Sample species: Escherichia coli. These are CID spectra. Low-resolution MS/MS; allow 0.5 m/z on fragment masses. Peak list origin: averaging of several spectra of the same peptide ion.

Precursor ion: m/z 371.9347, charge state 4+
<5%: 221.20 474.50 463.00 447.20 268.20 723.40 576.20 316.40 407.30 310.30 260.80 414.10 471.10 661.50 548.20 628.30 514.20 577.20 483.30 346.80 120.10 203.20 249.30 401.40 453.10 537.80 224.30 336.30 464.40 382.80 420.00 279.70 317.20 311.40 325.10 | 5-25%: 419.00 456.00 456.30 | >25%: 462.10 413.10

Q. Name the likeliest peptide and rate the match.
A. TFRDELFEHYK
P(correct): 0.99
Could also be: n/a

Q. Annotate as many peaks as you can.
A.
| m/z | ion |
|---|---|
| 221.20 | a2+ |
| 260.80 | b4++ |
| 310.30 | y2+ |
| 413.10 | y9+++ |
| 419.00 | y6++ |
| 447.20 | y3+ |
| 462.10 | y10+++ |
| 576.20 | y4+ |
| 723.40 | y5+ |

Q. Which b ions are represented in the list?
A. b4.

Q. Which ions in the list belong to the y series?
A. y2, y3, y4, y5, y6, y9 and y10.

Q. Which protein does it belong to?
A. DNA polymerase I (polA, P00582), residues 68 to 78.

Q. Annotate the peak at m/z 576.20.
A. Peak at m/z 576.20, assigned y4+: the last 4 residues (EHYK), charge 1+.